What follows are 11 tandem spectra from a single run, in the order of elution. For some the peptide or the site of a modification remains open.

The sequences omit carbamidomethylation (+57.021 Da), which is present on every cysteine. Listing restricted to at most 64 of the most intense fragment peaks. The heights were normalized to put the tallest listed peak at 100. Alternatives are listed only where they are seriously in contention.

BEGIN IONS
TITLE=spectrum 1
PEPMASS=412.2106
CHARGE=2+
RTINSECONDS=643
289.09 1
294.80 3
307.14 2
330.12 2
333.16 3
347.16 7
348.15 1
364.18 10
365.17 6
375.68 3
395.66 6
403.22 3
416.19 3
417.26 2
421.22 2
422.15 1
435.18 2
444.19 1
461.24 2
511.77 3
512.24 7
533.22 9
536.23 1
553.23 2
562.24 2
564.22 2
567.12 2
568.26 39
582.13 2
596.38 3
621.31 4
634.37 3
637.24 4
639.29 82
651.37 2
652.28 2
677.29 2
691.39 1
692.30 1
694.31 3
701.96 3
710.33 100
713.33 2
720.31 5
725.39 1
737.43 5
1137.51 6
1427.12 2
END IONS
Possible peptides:
  IAAGFGCK, fairly high, 95%
Formula: C36H58N10O10S
Neutral mass: 822.407 Da
Stretches of unproven order: G4-G6, C7-K8
Ion assignments:
307.14 → y2
333.16 → int AGFG
422.15 → int GFGC
568.26 → y5
639.29 → y6
710.33 → y7

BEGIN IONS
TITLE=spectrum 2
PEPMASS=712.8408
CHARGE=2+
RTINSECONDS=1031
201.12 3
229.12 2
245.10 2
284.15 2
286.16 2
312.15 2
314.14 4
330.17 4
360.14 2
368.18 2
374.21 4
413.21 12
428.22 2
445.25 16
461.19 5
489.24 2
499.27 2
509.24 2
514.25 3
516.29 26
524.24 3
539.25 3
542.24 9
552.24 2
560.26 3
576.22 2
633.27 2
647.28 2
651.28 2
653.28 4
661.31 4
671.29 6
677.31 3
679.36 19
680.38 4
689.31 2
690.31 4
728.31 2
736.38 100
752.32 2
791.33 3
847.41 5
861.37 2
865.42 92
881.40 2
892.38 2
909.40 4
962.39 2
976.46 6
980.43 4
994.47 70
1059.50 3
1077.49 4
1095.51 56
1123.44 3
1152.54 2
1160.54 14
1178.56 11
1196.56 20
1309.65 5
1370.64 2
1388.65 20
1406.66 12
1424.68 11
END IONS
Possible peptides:
  DLTTEEGYAAAQR, high, 99%
Formula: C59H93N17O24
Neutral mass: 1423.667 Da
Stretches of unproven order: A11-R13
Ion assignments:
201.12 → a2
229.12 → b2
312.15 → b3-H2O
330.17 → b3
360.14 → int TEE
374.21 → y3
413.21 → b4-H2O
428.22 → y4-NH3
445.25 → y4
461.19 → int TTEE
499.27 → y5-NH3
516.29 → y5
539.25 → y10-H2O 2+
542.24 → b5-H2O
560.26 → b5
671.29 → b6-H2O
679.36 → y6
689.31 → b6
728.31 → b7-H2O
736.38 → y7
847.41 → y8-H2O
865.42 → y8
881.40 → a8
909.40 → b8
976.46 → y9-H2O
980.43 → b9
994.47 → y9
1077.49 → y10-H2O
1095.51 → y10
1178.56 → y11-H2O
1196.56 → y11
1309.65 → y12
1424.68 → precursor

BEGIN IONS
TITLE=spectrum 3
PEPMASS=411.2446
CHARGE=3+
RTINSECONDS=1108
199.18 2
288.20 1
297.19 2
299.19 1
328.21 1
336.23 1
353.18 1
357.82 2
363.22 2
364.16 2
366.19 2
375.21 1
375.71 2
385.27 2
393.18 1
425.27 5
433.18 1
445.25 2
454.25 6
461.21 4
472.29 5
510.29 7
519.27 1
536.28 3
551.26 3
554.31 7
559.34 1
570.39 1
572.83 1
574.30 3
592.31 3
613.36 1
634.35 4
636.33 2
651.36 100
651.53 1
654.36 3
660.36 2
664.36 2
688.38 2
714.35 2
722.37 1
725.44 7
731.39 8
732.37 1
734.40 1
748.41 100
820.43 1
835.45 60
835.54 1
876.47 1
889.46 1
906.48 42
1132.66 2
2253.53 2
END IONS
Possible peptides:
  VLLASPPEHLR, high, 99%
Formula: C56H94N16O15
Neutral mass: 1230.712 Da
Stretches of unproven order: E8-H9, L10-R11
Ion assignments:
288.20 → y2
353.18 → int ASPP
366.19 → y6-NH3 2+
461.21 → int PPEH
510.29 → y9 2+
554.31 → y4
574.30 → int PPEHL
651.36 → y5
731.39 → y6-NH3
748.41 → y6
835.45 → y7
889.46 → y8-NH3
906.48 → y8
1132.66 → y10

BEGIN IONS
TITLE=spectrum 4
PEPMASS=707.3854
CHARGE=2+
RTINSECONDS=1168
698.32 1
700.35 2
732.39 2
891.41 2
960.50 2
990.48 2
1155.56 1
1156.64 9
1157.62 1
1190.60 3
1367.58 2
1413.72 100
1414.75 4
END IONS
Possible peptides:
  KEPVDLSGDGGVLK, low, 60%
Neutral mass: 1412.756 Da
Ion assignments:
732.39 → y8
960.50 → y10
1156.64 → y12

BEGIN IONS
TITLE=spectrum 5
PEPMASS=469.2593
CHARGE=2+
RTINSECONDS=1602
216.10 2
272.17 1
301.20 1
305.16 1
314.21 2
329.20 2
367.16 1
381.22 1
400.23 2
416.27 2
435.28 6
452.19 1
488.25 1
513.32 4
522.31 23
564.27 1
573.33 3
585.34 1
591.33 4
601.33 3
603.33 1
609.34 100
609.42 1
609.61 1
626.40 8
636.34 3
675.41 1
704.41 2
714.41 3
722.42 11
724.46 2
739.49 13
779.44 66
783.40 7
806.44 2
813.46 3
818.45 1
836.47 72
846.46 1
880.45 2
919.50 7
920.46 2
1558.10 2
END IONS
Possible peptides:
  TGGLSSIFR, high, 99%
Formula: C41H68N12O13
Neutral mass: 936.504 Da
Stretches of unproven order: I7-R9
Ion assignments:
216.10 → b3
305.16 → y2-NH3
381.22 → y7-H2O 2+
435.28 → y3
522.31 → y4
591.33 → y5-H2O
609.34 → y5
704.41 → y6-H2O
722.42 → y6
779.44 → y7
818.45 → y8-H2O
836.47 → y8

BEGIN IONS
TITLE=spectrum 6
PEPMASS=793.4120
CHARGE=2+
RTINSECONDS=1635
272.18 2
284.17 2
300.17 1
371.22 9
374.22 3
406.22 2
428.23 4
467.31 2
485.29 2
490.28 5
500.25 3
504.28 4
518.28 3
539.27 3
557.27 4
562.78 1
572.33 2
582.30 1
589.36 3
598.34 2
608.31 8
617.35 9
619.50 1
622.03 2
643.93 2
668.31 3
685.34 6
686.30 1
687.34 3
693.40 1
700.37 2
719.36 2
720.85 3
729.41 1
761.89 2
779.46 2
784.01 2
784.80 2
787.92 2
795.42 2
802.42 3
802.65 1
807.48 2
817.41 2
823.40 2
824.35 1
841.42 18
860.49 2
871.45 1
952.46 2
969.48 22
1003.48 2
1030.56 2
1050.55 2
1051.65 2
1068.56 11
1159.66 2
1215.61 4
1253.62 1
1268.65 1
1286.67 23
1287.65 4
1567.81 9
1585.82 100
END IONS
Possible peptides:
  WLAFVQGVQGESHK, high, 99%
Formula: C73H108N20O20
Protein: Uncharacterized protein (AM588_10001243, W2KKM9)
Neutral mass: 1584.809 Da
Stretches of unproven order: H13-K14
Ion assignments:
272.18 → a2
284.17 → y2
300.17 → b2
371.22 → b3
490.28 → a4
500.25 → y4
518.28 → b4
539.27 → y5-H2O
557.27 → y5
608.31 → y11 2+
617.35 → b5
668.31 → y6-NH3
685.34 → y6
700.37 → y13 2+
802.42 → b7
823.40 → y8-H2O
841.42 → y8
952.46 → y9-NH3
969.48 → y9
1050.55 → y10-H2O
1068.56 → y10
1215.61 → b11
1268.65 → y12-H2O
1286.67 → y12
1585.82 → precursor

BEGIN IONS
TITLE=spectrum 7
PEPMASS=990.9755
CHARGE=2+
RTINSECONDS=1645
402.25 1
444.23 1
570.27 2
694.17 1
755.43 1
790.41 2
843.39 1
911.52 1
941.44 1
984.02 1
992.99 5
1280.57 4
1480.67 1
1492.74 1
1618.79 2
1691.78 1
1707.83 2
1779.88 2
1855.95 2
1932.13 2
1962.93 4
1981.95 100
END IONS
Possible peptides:
  VGMGVGSICTTQEVCAVGR, fairly high, 90%
Formula: C79H137N25O28S3
Neutral mass: 1979.936 Da
Stretches of unproven order: G2-V5, S7-I8, C9-C15, A16-R19
Ion assignments:
402.25 → y4
444.23 → b5
570.27 → b7-H2O
843.39 → b9-H2O
941.44 → y18 2+
1280.57 → y11
1480.67 → y13
1618.79 → y15-H2O

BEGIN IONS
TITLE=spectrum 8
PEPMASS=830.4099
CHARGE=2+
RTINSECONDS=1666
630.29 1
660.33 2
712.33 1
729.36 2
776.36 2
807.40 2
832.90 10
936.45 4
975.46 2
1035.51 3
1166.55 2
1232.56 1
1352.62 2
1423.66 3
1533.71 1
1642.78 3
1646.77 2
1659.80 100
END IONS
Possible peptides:
  KAIDQEFGSFENFK, low, 60%
Neutral mass: 1658.805 Da
Ion assignments:
975.46 → y8
1232.56 → y10
1659.80 → precursor

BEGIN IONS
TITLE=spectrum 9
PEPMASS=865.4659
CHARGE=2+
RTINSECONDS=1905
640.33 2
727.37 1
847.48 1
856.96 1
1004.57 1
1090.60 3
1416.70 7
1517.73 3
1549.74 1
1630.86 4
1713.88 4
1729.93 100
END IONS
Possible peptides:
  VPSDQISGVANQFVIR, fairly high, 90%
Formula: C76H124N22O24
Neutral mass: 1728.917 Da
Stretches of unproven order: P2-I6, G8-V9, A10-R16
Ion assignments:
640.33 → b6
727.37 → b7
847.48 → y7
856.96 → precursor-NH3 2+
1090.60 → y10
1630.86 → y15
1729.93 → precursor

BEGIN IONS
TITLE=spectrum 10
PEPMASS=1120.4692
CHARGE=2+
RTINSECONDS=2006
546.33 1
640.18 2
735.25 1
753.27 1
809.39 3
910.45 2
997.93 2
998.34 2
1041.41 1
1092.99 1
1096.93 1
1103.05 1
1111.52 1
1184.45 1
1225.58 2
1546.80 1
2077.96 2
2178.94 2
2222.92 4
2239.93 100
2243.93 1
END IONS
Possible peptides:
  MNM(ox)CSLDFADETYDAVVDK, medium, 70%
  M(ox)NMCSLDFADETYDAVVDK, very low, 20%
Positional isomers that this scan does not fully resolve.
Neutral mass: 2238.924 Da
Ion assignments for the first candidate:
640.18 → b5
735.25 → b6-H2O
753.27 → b6
809.39 → y7
910.45 → y8
997.93 → y17 2+
998.34 → b8-NH3
1225.58 → y11

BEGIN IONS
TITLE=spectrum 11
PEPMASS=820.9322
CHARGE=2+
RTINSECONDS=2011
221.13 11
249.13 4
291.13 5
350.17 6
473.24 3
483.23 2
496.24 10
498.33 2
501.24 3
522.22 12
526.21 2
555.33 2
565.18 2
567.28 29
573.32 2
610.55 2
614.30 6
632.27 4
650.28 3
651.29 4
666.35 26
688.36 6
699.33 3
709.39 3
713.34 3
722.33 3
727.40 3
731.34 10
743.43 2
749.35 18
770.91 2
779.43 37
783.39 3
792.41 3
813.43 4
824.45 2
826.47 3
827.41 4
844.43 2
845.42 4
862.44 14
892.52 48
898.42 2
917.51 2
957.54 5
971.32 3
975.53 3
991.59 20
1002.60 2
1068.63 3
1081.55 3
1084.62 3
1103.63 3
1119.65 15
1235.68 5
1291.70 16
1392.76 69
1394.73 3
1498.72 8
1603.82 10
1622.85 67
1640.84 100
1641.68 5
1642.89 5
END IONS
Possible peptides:
  TFTGDQVLLVADAYK, high, 99%
Formula: C75H117N17O24
Neutral mass: 1639.850 Da
Stretches of unproven order: T1-F2, G4-D5, D12-K15
Ion assignments:
249.13 → b2
350.17 → b3
496.24 → y4
522.22 → b5
567.28 → y5
632.27 → b6-H2O
650.28 → b6
666.35 → y6
688.36 → y13-NH3 2+
731.34 → b7-H2O
749.35 → b7
779.43 → y7
844.43 → b8-H2O
862.44 → b8
892.52 → y8
975.53 → b9
991.59 → y9
1119.65 → y10
1291.70 → y12
1392.76 → y13

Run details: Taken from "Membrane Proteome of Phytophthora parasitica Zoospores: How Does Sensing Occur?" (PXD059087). The analysed material came from Phytophthora nicotianae. Conditions of this sample: material: zoospore flagella membrane fraction; time: zoospore stage; medium: V8 liquid medium, then 2% water agar for 7 days, zoospores released in water; extract: membrane-enriched (Mem-PER), SDS-PAGE gel band in-gel tryptic digest. Digestion enzyme: trypsin. Data acquired on timsTOF Pro.